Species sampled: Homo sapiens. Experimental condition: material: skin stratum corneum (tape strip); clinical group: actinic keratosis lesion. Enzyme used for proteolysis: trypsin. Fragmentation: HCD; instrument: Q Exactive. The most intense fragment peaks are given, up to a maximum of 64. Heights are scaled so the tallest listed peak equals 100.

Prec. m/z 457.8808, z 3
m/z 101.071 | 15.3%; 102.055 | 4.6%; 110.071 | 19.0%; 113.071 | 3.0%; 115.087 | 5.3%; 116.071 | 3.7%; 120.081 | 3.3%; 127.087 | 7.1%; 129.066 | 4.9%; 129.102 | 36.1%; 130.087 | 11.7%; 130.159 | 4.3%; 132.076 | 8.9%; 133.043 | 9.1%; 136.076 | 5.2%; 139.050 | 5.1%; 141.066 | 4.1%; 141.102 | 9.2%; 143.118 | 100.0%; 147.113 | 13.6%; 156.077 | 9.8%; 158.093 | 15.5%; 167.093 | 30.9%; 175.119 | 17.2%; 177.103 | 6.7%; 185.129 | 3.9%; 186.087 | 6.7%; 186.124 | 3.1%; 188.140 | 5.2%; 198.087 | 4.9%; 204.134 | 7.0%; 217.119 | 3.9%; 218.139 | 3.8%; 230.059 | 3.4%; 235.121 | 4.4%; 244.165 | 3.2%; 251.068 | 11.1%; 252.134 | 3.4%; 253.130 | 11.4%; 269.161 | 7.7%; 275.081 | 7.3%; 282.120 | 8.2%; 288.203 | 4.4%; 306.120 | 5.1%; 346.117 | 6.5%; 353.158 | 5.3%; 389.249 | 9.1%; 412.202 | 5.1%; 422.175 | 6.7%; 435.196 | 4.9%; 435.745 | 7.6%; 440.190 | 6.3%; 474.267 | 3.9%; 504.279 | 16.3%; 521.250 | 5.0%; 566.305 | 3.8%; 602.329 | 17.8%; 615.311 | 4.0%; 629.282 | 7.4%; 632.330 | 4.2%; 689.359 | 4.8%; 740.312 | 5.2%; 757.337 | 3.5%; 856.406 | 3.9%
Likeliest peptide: (cam)-HSASQDGQDTIR - uncertain / H(cam)SASQDGQDTIR - outside chance
Assigned peaks (first sequence):
| m/z | ion |
|---|---|
| 175.12 | y(1) +R |
| 288.20 | y(2) +I |
| 389.25 | y(3) +T |
| 504.28 | y(4) +D |
| 689.36 | y(6) +GQ |
| 282.12 | b(2) +(cam)-HS |
| 353.16 | b(3) +A |
| 440.19 | b(4) +S |
| 158.09 | y(1)-NH3 |
| 186.12 | y(3)-H2O^2 |
| 615.31 | y(5)-NH3 |
| 422.18 | b(4)-H2O |
| 167.09 | a(1) |
| 101.07 | Imm-Q |
| 110.07 | Imm-H |